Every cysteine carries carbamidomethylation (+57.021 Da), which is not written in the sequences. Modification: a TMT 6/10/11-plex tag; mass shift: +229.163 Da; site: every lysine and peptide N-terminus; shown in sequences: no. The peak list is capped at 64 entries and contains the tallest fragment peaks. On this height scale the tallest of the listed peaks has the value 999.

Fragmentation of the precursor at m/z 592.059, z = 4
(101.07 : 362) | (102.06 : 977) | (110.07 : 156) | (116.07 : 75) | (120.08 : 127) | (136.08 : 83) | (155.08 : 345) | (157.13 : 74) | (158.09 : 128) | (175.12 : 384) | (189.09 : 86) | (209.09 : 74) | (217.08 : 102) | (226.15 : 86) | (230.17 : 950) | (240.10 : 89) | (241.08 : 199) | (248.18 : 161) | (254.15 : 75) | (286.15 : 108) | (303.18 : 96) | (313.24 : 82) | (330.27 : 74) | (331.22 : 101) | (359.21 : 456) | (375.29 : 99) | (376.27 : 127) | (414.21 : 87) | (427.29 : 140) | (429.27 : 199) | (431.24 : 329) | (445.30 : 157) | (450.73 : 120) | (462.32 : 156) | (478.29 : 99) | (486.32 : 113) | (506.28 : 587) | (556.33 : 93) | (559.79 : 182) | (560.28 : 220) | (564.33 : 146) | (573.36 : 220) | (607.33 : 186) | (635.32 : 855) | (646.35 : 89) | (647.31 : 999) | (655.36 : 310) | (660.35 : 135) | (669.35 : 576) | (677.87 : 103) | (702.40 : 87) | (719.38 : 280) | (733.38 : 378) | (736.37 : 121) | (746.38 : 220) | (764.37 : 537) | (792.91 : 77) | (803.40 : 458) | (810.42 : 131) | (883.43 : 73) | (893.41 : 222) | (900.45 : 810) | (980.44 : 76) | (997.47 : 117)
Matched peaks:
| m/z | ion |
|---|---|
| 175.12 | y1 +R |
| 303.18 | y2 +Q |
| 431.24 | y3 +Q |
| 560.28 | y4 +E |
| 647.31 | y5 +S |
| 746.38 | y6 +V |
| 803.40 | y7 +G |
| 900.45 | y8 +P |
| 450.73 | y8^2 |
| 359.21 | b1 +E |
| 506.28 | b2 +F |
| 635.32 | b3 +E |
| 764.37 | b4 +E |
| 893.41 | b5 +E |
| 980.44 | b6 +S |
| 669.35 | b7^2 +K |
| 733.38 | b8^2 +Q |
| 810.42 | b10^2 +PG |
| 158.09 | y1-NH3 |
| 286.15 | y2-NH3 |
| 414.21 | y3-NH3 |
| 883.43 | y8-NH3 |
| 792.91 | y12-NH3^2 |
| 660.35 | b7-H2O^2 |
| 331.22 | a1 |
| 478.29 | a2 |
| 607.33 | a3 |
| 736.37 | a4 |
| 155.08 | int PG |
| 189.09 | int ES-CO |
| 217.08 | int ES |
| 254.15 | int PGV |
| 427.29 | int SK-H2O |
| 445.30 | int SK |
| 486.32 | int KQ |
| 573.36 | int SKQ |
| 702.40 | int ESKQ |
| 101.07 | immonium Q |
| 102.06 | immonium E |
| 120.08 | immonium F |
| 230.17 | tag ion |
Interpretation: EFEEESKQPGVSEQQR (very high, 99%)
Modified residues: only the fixed ones
Elemental formula: C95[13C]8H163N25[15N]2O36
Theoretical neutral mass: 2364.1963 Da
Bonds covered: 15 of 15
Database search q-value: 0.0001
Order not fixed by the main ion series: none

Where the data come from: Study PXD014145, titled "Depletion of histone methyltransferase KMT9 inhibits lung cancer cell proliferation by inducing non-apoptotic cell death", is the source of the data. The sample originates from Homo sapiens. Sample details: strain: A549; material: cells; time: 3 days after transfection; medium: DMEM with 10% fetal calf serum; mixed conditions: siControl and siKMT9alpha knock-down, 4 replicates each. Proteins were cut into peptides with trypsin. Spectra from Q Exactive, fragmentation method HCD.